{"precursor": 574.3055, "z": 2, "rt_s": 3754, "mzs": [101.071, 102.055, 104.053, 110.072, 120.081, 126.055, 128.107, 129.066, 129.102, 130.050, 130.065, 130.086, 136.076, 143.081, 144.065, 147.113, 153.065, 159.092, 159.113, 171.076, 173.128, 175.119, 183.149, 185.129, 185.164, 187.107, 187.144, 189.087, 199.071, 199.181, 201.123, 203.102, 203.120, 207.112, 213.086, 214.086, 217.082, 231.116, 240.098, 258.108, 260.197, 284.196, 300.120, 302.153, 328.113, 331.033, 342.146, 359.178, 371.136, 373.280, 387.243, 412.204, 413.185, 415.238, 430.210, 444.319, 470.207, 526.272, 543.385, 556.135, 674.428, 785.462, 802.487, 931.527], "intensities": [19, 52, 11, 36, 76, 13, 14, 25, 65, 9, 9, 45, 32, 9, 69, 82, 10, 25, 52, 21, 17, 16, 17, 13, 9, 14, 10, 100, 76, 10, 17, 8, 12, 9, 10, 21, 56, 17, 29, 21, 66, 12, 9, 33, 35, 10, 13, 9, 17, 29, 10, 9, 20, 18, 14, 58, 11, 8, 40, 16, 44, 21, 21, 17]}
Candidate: DTEQMVAILK (99%)
Chemical formula: C49H86N12O17S; Theoretical neutral mass: 1146.5955 Da; Precursor error: +0.9 ppm; Intensity explained: 59%; Cleavages seen: 8 of 9; Protein: Pre-mRNA-processing factor 19 (Prp19, Q7KLW9); Position in protein: 253-262
Annotated peaks:
101.071 Imm-Q
102.055 Imm-E
104.053 Imm-M
129.102 y1-H2O
130.086 y1-NH3
147.113 y1
185.129 int(AI)
189.087 a2
199.071 b2-H2O
203.120 int(MV-CO)
217.082 b2
231.116 int(MV)
240.098 int(EQ-H2O)
258.108 int(EQ)
260.197 y2
284.196 int(VAI)
302.153 int(MVA)
328.113 b3-H2O
373.280 y3
415.238 int(MVAI)
430.210 int(QMVA)
444.319 y4
543.385 y5
674.428 y6
785.462 y7-NH3
802.487 y7
931.527 y8

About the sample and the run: The sample is from Drosophila melanogaster. Protease used: trypsin. Mass spectrometer Q Exactive, fragmentation HCD.